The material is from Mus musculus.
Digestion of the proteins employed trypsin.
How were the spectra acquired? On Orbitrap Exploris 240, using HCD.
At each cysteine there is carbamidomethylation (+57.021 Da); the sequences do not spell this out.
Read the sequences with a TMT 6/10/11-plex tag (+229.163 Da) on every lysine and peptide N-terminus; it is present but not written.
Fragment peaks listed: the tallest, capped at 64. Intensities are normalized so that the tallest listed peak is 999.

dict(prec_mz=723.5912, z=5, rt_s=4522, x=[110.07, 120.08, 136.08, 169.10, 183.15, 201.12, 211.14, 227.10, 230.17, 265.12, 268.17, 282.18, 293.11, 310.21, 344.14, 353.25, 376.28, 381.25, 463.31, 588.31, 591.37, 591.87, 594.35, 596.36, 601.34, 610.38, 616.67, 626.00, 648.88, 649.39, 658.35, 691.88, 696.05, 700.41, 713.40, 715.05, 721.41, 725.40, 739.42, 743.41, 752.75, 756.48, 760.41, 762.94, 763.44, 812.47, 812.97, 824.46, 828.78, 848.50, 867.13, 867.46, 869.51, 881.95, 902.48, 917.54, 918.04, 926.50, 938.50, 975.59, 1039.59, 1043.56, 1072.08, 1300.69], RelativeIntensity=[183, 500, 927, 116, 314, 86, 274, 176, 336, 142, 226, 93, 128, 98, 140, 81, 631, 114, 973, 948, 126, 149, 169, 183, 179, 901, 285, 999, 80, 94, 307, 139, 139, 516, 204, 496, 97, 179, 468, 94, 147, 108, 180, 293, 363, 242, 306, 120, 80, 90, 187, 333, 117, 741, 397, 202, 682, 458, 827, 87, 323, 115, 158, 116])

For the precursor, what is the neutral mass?
3612.920 Da. Working: subtract the proton mass 1.00728 from the m/z, then multiply by 5.

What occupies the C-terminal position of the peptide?
Lysine, K.

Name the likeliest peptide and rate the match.
MHAAYIRPGGVHQDLPLGLLDDIYEFSK
Assignment confidence: very strong
Next best: none

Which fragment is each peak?
immonium H (110.07) | immonium F (120.08) | immonium Y (136.08) | int LP-CO (183.15) | int LP (211.14) | tag ion (230.17) | int YE-CO (265.12) | int PLG (268.17) | int YE (293.11) | int LDD (344.14) | y_1 (376.28) | int LPLG (381.25) | y_2 (463.31) | b_14 3+ (588.31) | y_3 (610.38) | b_15 3+ (626.00) | b_16 3+ (658.35) | b_11 2+ (691.88) | b_17 3+ (696.05) | b_18 3+ (715.05) | y_4-H2O (721.41) | y_4 (739.42) | b_19 3+ (752.75) | b_12 2+ (760.41) | b_21 3+ (828.78) | b_22 3+ (867.13) | b_22 3+ isotope (867.46) | b_14 2+ (881.95) | y_5 (902.48) | b_15 2+ (938.50) | b_17 2+ (1043.56) | b_18 2+ (1072.08)

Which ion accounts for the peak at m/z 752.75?
m/z 752.75 is identified as b_19 3+, representing the first 19 residues (MHAAYIRPGGVHQDLPLGL), charge 3+.